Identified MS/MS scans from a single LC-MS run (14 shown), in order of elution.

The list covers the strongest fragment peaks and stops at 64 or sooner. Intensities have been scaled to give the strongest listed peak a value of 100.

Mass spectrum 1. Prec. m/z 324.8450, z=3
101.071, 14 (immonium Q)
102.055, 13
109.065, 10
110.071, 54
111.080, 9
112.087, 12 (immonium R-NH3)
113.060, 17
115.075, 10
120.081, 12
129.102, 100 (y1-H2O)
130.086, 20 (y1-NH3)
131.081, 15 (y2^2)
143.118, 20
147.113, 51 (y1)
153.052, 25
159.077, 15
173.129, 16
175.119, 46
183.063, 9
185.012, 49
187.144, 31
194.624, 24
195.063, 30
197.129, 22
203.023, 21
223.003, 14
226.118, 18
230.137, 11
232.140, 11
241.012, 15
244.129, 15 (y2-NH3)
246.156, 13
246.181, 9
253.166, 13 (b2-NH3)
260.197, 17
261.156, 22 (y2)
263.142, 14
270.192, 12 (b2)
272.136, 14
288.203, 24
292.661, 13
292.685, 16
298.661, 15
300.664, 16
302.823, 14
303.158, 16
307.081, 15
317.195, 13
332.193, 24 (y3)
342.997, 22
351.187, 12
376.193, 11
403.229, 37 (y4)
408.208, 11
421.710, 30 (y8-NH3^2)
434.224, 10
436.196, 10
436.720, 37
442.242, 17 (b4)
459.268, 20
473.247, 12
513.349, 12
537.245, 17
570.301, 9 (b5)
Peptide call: IRN(+0.98)GQAANK (95%)
Molecular formula: C39H69N15O14

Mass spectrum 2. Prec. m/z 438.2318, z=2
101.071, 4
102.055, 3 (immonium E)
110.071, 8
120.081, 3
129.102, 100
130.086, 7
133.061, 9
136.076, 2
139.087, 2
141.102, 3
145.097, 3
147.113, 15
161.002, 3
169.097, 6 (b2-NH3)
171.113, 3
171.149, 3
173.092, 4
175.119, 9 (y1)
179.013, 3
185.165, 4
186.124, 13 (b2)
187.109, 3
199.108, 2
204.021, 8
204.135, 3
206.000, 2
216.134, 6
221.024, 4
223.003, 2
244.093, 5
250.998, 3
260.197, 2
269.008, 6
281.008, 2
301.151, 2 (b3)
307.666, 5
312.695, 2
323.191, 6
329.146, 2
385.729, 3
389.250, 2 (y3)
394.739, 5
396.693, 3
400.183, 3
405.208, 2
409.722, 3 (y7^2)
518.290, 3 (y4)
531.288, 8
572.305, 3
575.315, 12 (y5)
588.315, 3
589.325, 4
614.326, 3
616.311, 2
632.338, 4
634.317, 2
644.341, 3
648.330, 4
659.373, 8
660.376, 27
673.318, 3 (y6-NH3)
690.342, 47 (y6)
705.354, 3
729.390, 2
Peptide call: GKN(+0.98)GELTR (99%)
Molecular formula: C35H62N12O14

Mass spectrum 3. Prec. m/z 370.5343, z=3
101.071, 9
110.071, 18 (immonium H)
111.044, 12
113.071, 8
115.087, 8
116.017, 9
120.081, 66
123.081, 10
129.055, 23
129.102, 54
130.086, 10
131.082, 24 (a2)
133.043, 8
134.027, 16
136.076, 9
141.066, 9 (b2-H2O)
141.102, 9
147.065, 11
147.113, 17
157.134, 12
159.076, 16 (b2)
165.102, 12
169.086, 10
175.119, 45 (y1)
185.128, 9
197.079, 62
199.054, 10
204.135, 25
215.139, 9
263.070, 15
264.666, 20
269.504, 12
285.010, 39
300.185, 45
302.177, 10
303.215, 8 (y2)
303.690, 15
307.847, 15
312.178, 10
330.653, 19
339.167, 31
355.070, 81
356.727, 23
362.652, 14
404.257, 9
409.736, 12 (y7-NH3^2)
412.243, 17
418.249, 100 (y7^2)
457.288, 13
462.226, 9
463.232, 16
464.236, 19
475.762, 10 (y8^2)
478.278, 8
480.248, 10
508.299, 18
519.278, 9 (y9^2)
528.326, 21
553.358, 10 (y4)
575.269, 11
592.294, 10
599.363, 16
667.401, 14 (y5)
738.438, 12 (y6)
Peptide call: ASDPANHLKR as its M+1 isotope (99%)
Molecular formula: C46H77N17O15

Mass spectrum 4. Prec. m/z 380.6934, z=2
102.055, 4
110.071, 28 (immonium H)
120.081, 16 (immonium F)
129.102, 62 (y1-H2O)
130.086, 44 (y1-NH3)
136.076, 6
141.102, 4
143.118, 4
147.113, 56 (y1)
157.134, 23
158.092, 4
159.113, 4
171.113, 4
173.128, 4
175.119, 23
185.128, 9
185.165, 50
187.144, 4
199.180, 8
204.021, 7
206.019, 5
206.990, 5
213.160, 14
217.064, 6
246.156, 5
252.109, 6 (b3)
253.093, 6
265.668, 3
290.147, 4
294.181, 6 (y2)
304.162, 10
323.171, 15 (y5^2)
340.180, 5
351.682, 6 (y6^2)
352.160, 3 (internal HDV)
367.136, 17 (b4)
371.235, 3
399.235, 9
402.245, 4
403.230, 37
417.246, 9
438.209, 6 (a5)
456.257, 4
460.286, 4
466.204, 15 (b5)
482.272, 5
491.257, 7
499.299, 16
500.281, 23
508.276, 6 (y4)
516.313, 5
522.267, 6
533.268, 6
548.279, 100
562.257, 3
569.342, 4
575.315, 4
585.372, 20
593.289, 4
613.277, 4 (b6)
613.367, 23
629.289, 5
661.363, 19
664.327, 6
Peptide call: GGHDVFK as its M+1 isotope (99%)
Molecular formula: C34H50N10O10

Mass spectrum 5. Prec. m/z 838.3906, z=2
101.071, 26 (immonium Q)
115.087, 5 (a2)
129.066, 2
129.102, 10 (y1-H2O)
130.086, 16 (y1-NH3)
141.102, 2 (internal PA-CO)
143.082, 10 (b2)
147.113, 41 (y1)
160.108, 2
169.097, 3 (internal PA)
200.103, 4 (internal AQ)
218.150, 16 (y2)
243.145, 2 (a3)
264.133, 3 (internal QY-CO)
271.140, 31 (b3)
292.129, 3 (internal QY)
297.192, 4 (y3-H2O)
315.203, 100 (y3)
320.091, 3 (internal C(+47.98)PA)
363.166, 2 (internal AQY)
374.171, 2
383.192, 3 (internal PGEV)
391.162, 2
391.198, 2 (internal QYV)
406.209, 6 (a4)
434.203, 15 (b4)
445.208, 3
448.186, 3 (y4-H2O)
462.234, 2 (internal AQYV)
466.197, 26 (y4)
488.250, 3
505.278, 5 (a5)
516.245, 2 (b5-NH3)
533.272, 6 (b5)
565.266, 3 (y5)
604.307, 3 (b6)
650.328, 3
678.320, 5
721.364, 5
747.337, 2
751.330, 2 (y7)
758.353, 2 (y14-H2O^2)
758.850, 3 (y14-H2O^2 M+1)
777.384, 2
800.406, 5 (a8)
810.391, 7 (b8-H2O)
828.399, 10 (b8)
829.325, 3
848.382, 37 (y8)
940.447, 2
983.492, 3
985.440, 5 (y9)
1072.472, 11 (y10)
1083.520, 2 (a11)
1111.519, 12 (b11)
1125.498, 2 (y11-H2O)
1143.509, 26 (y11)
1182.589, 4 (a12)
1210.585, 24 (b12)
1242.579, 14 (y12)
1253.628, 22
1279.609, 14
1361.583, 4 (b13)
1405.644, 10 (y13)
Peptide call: AAQYVASHPGEVC(+47.98)PAK (90%)
Molecular formula: C71H110N20O25S

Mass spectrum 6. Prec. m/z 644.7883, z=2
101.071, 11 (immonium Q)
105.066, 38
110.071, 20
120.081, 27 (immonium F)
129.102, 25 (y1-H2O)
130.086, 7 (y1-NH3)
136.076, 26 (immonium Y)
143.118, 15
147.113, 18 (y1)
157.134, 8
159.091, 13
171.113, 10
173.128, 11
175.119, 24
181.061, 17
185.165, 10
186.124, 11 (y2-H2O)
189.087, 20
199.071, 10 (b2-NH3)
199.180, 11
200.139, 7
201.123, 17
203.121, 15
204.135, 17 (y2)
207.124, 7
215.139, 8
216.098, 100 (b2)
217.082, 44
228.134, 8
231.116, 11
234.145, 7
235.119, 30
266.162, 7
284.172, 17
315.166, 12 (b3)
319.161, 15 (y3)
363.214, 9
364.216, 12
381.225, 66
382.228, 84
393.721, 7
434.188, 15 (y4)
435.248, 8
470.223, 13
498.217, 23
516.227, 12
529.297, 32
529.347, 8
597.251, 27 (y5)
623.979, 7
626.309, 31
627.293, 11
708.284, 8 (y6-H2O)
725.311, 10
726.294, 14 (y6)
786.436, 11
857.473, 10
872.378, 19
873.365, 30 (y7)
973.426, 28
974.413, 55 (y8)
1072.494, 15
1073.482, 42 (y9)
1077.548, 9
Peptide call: SQVTFQ(+0.98)YDDGK (95%)
Molecular formula: C56H81N13O22

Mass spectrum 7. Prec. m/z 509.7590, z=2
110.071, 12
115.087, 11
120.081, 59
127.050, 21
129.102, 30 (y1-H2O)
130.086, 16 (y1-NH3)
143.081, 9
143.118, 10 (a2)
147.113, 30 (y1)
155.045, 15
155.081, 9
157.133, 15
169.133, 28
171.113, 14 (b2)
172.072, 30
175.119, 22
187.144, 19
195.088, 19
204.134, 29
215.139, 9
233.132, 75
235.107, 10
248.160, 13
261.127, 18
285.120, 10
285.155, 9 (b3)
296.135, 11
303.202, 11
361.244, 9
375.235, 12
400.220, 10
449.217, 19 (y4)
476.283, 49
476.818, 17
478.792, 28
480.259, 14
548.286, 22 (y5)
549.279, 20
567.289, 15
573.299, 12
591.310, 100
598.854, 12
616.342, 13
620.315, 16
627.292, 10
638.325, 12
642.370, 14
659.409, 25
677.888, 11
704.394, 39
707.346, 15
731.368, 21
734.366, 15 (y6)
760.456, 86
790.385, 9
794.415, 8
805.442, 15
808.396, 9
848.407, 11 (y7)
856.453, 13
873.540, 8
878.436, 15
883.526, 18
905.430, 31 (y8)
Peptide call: LGNWVC(+57.02)AAK (90%)
Molecular formula: C45H71N13O12S

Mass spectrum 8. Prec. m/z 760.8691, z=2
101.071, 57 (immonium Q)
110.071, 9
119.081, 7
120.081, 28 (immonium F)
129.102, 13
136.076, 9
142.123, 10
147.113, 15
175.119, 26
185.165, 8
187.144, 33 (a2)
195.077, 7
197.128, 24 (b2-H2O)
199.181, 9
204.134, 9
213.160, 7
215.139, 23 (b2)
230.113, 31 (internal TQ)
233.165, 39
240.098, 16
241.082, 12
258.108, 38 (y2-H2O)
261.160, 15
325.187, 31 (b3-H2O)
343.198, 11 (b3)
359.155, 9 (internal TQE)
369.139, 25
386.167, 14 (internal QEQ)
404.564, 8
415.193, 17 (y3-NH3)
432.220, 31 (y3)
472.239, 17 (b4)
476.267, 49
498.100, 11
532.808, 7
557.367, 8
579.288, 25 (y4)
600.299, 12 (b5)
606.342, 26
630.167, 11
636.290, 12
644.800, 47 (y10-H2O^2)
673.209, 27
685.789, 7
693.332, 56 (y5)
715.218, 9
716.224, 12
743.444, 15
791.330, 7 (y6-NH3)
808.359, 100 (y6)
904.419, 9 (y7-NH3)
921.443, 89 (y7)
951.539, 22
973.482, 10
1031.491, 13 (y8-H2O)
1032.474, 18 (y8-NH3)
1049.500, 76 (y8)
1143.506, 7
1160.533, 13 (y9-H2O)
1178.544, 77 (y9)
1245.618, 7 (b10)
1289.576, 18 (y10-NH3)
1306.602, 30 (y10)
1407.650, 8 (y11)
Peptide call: LTQEQLDNFRQE (99%)
Molecular formula: C64H101N19O24

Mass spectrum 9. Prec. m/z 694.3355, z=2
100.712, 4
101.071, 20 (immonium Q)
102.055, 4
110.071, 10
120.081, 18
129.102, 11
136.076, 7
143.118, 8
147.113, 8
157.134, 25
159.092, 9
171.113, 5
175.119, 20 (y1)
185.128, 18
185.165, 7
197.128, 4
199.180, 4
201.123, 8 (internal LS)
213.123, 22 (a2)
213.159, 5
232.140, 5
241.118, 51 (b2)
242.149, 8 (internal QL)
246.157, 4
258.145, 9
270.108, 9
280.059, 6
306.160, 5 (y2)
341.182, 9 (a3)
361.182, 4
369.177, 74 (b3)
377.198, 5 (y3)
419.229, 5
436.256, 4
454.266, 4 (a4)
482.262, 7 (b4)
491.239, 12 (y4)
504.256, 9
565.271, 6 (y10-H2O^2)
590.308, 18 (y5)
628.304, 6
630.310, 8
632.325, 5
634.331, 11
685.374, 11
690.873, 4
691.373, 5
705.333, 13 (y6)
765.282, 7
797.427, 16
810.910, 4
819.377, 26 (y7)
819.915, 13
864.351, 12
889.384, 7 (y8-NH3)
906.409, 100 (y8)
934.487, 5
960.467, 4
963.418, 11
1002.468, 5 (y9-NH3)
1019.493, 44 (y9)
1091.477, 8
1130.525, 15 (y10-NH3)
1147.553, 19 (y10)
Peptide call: (+26.02)-VDQLSNDVNAMR (90%)

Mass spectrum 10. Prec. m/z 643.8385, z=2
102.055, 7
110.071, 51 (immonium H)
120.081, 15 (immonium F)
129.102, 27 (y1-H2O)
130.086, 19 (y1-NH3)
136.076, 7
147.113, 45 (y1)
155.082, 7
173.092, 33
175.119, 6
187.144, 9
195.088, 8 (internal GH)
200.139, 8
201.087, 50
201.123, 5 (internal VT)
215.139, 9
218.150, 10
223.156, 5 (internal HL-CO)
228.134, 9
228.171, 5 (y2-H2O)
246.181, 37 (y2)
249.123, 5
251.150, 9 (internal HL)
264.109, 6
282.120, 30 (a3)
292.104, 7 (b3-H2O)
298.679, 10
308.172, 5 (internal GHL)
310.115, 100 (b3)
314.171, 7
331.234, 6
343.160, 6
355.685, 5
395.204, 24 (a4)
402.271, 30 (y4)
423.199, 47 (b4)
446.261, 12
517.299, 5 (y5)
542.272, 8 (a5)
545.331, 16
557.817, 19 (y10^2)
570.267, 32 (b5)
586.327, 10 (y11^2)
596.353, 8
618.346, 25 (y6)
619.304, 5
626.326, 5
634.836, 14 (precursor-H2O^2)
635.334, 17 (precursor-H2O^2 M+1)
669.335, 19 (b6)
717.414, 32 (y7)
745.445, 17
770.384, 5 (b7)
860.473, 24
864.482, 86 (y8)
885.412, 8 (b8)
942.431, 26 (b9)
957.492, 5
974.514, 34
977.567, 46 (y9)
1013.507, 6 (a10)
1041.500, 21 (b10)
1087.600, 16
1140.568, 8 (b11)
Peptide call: N(+0.98)GHLFVTDGVVK (99%)
Molecular formula: C58H91N15O18

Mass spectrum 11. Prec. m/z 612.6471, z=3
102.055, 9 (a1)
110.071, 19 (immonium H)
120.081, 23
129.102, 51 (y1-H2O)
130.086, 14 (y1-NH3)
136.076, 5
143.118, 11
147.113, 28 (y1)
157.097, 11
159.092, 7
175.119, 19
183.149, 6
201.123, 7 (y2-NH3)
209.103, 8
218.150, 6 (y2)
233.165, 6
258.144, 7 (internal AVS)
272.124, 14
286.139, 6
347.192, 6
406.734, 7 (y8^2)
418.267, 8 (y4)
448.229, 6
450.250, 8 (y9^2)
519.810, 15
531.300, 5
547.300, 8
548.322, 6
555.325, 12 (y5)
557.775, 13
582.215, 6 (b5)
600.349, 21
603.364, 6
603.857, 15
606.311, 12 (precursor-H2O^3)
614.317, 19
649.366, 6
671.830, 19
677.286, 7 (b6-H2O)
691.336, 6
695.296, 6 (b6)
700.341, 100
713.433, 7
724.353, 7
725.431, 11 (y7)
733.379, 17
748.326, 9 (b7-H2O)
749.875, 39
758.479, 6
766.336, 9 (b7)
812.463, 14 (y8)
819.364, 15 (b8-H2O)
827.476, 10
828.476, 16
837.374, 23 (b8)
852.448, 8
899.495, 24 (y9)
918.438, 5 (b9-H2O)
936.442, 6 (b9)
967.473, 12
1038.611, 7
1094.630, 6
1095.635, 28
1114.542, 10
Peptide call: EDAEHLAAVSSGLHSLAK as its M+1 isotope (99%)
Molecular formula: C78H127N23O28

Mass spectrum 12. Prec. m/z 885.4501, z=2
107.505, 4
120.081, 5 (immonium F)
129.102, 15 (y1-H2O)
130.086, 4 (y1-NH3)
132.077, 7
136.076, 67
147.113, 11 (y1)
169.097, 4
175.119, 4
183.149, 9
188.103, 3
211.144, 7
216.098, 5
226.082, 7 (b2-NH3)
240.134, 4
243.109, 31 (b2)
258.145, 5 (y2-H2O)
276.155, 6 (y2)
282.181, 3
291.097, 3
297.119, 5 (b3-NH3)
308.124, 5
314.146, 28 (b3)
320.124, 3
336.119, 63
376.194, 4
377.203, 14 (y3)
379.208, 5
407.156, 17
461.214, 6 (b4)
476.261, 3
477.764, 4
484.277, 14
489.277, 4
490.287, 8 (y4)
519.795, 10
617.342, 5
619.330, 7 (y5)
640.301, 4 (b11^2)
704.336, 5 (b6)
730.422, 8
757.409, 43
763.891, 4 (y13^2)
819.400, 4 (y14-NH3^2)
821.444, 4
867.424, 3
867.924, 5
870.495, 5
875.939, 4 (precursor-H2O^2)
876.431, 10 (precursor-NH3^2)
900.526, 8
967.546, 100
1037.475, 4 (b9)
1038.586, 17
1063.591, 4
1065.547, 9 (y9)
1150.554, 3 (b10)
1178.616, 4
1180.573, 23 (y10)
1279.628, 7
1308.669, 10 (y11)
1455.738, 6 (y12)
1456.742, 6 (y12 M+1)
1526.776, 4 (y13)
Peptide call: NQAFKN(+0.98)GEFIEITEK as its M+1 isotope (90%)
Molecular formula: C79H121N19O27

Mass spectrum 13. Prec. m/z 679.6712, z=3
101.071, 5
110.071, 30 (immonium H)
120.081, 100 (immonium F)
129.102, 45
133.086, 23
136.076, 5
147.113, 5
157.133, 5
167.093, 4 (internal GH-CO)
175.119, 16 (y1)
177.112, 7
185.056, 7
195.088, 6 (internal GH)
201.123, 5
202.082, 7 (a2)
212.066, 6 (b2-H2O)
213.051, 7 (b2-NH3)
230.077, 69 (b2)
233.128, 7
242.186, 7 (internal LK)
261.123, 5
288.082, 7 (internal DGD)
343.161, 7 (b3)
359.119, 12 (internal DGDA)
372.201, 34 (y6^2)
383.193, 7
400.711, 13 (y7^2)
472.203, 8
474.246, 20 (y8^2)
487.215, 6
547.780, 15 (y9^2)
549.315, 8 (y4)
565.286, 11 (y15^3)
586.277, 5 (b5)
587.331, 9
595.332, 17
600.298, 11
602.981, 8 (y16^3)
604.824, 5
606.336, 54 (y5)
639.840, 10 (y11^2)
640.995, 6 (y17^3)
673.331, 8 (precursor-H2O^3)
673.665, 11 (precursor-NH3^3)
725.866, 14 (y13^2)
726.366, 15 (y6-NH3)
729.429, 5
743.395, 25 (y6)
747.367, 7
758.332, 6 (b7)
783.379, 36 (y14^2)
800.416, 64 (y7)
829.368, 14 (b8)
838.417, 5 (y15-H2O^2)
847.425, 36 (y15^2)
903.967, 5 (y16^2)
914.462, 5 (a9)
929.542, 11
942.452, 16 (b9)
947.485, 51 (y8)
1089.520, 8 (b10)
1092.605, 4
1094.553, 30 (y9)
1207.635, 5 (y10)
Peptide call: DNLKDGDALFFGHGFNIR as its M+1 isotope (99%)
Molecular formula: C92H134N26O27

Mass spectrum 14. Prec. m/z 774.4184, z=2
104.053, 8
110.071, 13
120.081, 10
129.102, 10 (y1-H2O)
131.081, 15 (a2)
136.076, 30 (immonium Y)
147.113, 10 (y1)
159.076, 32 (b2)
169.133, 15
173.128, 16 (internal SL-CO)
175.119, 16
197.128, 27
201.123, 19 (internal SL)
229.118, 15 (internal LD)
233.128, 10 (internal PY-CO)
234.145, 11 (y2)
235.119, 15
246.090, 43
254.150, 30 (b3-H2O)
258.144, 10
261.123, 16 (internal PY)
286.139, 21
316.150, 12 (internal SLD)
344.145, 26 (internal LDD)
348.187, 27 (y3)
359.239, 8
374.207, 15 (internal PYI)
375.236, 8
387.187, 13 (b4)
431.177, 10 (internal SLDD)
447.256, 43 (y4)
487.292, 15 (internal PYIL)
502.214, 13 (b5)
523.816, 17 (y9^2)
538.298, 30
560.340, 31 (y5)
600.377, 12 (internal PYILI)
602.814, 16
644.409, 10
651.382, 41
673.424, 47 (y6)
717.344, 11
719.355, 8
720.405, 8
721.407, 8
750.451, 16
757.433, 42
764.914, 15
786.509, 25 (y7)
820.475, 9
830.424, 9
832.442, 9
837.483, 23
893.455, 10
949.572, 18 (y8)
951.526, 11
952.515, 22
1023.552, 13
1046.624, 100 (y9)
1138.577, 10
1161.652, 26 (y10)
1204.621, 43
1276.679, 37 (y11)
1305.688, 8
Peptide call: ASLDDPYILIVNSK (99%)
Molecular formula: C70H114N16O23

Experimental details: The proteins underwent trypsin digestion. Note that the data were acquired on Orbitrap Exploris 480 with HCD fragmentation.